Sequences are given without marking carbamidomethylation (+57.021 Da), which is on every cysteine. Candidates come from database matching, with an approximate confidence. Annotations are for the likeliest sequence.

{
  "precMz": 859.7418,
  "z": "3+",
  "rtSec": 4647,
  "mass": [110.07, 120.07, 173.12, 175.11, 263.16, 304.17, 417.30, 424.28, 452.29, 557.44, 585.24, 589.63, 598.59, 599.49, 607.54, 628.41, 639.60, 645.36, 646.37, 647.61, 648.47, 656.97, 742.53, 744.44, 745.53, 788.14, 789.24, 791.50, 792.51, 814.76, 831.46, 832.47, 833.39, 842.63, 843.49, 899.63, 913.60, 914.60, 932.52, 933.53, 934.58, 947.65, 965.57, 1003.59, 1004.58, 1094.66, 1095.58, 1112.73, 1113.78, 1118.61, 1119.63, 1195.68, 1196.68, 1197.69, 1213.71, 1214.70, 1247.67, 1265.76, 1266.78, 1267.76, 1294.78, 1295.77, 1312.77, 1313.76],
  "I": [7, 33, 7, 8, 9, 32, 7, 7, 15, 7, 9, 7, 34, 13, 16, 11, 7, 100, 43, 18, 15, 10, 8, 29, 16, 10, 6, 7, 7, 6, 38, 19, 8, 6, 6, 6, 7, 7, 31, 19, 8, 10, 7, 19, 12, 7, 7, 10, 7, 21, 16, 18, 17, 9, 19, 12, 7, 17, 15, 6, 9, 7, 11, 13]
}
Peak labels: 110.07 [imm(H)]; 120.07 [imm(F)]; 175.11 [y1+]; 304.17 [y2+]; 424.28 [a4+]; 452.29 [b4+]; 598.59 [b11-H2O++]; 607.54 [b11++]; 628.41 [y5-NH3+]; 645.36 [y5+]; 646.37 [y5+ isotope]; 656.97 [b12++]; 744.44 [y6+]; 745.53 [y6+ isotope]; 788.14 [b14++]; 791.50 [b7+]; 831.46 [y7+]; 832.47 [y7+ isotope]; 932.52 [y8+]; 933.53 [y8+ isotope]; 965.57 [b9+]; 1003.59 [y9+]; 1004.58 [y9+ isotope]; 1094.66 [b10-H2O+]; 1112.73 [b10+]; 1113.78 [b10+ isotope]; 1118.61 [y10+]; 1119.63 [y10+ isotope]; 1195.68 [b11-H2O+]; 1196.68 [b11-H2O+ isotope]; 1213.71 [b11+]; 1214.70 [b11+ isotope]; 1247.67 [y11-H2O+]; 1265.76 [y11+]; 1266.78 [y11+ isotope]; 1294.78 [b12-H2O+]; 1295.77 [b12-H2O+ isotope]; 1312.77 [b12+]
Peptide call: SNLHPLESSFTVFDATSVPEDER
Est. probability: 99%
Elemental formula: C112H169N29O41
Theoretical neutral mass: 2576.2031 Da
Precursor error: +0.2 ppm
Intensity explained: 77%
Bond coverage: 14 of 22
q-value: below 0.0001
Neutral mass: 2576.204 Da

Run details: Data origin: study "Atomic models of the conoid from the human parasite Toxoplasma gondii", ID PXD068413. The sample under study is from Toxoplasma gondii. Isolated conoid preparation run on 12% Bis-Tris SDS-PAGE, lanes cut into three sections and pooled, in-gel trypsin digestion; 2 h gradient on C18 CSH nanocolumn, Orbitrap Eclipse OT-IT-HCD. The protease here was trypsin. Data were collected on Orbitrap Eclipse. Low-resolution MS/MS; allow 0.5 m/z on fragment masses.